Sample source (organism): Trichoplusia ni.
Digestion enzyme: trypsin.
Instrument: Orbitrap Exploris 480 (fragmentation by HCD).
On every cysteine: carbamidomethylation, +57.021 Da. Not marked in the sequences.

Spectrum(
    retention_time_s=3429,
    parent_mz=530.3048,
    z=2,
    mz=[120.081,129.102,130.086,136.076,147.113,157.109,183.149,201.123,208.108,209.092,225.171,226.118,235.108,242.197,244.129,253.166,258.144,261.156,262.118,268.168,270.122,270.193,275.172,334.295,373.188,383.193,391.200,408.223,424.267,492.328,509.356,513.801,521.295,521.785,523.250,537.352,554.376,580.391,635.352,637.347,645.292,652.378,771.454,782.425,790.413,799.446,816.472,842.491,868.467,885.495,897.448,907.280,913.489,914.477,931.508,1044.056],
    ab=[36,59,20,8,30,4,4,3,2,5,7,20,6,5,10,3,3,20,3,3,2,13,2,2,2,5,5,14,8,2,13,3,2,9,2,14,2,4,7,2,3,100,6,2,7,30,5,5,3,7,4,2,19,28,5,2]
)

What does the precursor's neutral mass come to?
Neutral mass: 1058.595 Da; formula: (m/z − 1.00728) × 2.

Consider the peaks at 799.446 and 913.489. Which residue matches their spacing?
The interval measures 114.043 and matches asparagine (N), residue mass 114.043.

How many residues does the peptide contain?
Residue count: 9.

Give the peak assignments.
b6 at 652.378; y1-H2O at 129.102; imm F at 120.081; y1 at 147.113; b7 at 799.446; y1-NH3 at 130.086; y2 at 261.156; b8 at 913.489; y3 at 408.223; b5 at 537.352; b2 at 270.193; a5 at 509.356; y2-NH3 at 244.129; precursor-NH3²⁺ at 521.785; b4 at 424.267; b6-NH3 at 635.352; a8 at 885.495; y7 at 790.413; a7 at 771.454; internal PGID at 383.193; a2 at 242.197; y3-NH3 at 391.200; internal FN at 262.118; b2-NH3 at 253.166; internal LPG at 268.168; precursor-H2O²⁺ at 521.295; y4 at 523.250; b7-NH3 at 782.425

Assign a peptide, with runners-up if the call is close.
RLPGIDFNK (0.90)

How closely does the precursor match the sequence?
Theoretical m/z = 530.3009, thus error = +7.3 ppm.

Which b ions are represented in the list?
b2, b4, b5, b6, b7 and b8.

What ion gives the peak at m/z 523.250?
m/z 523.250 is labelled y4, which refers to the last 4 residues (DFNK), charge 1+.